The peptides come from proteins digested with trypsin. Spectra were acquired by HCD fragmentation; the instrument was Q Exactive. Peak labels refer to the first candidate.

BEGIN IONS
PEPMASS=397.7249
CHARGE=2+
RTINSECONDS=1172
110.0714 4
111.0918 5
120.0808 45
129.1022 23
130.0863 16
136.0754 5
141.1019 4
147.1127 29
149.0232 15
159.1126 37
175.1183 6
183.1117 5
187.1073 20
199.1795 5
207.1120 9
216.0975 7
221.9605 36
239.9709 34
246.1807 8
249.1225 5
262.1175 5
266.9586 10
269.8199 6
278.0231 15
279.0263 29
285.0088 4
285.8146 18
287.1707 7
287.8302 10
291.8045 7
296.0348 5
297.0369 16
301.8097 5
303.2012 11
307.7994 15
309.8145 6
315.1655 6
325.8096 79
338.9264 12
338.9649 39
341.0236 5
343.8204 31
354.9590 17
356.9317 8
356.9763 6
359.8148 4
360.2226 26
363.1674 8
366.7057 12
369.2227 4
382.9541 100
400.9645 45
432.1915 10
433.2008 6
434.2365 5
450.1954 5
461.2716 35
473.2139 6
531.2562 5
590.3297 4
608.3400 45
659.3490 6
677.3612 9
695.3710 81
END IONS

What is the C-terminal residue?
It is lysine (K).

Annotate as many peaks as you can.
| m/z | ion |
|---|---|
| 695.3710 | y7 |
| 120.0808 | imm F |
| 608.3400 | y6 |
| 159.1126 | a2 |
| 461.2716 | y5 |
| 147.1127 | y1 |
| 360.2226 | y4 |
| 129.1022 | y1-H2O |
| 187.1073 | b2 |
| 130.0863 | y1-NH3 |
| 303.2012 | y3 |
| 677.3612 | y7-H2O |
| 363.1674 | FTGG internal |
| 246.1807 | y2 |
| 216.0975 | TGG internal |
| 315.1655 | TGGV internal |
| 531.2562 | b6-H2O |
| 590.3297 | y6-H2O |

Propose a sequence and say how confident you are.
VSFTGGVK
Reliability: secure, 99%
Competing matches: none found

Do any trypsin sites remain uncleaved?
It has none.